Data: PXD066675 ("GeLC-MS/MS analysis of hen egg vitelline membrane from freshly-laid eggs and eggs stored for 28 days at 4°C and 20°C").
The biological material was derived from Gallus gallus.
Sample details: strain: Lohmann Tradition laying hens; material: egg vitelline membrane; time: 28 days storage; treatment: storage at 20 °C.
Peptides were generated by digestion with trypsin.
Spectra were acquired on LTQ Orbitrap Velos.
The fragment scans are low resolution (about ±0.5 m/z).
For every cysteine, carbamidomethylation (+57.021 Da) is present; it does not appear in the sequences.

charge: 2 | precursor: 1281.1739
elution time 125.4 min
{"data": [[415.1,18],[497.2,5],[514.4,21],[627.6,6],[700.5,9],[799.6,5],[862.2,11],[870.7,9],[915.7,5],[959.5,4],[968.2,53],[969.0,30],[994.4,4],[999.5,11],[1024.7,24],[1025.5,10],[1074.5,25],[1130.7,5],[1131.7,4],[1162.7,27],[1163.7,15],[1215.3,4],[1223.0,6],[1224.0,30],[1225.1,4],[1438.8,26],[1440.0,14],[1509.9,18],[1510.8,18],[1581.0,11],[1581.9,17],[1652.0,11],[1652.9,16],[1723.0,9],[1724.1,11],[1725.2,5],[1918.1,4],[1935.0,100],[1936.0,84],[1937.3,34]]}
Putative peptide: DWLVIPDAAAAYIYEAVNKVSPR (confidence 0.99)
Modifications: none
Molecular formula: C119H181N29O34
Monoisotopic mass: 2560.3326 Da
Backbone bonds with an ion: 15 of 22
Order taken from the database: P6-D7, Y12-I13, N18-R23
Annotation: 514.4 b4, 627.6 b5, 700.5 y6, 799.6 y7, 862.2 y16 2+, 870.7 y8, 968.2 y18 2+, 999.5 y9, 1024.7 a10 or y19 2+, 1074.5 y20 2+, 1130.7 y21 2+, 1162.7 y10, 1163.7 y10 M+1, 1224.0 y22 2+, 1438.8 y12, 1440.0 y12 M+1, 1509.9 y13, 1510.8 y13 M+1, 1581.0 y14, 1652.0 y15, 1723.0 y16, 1724.1 y16 M+1, 1918.1 y18-NH3, 1935.0 y18, 1936.0 y18 M+1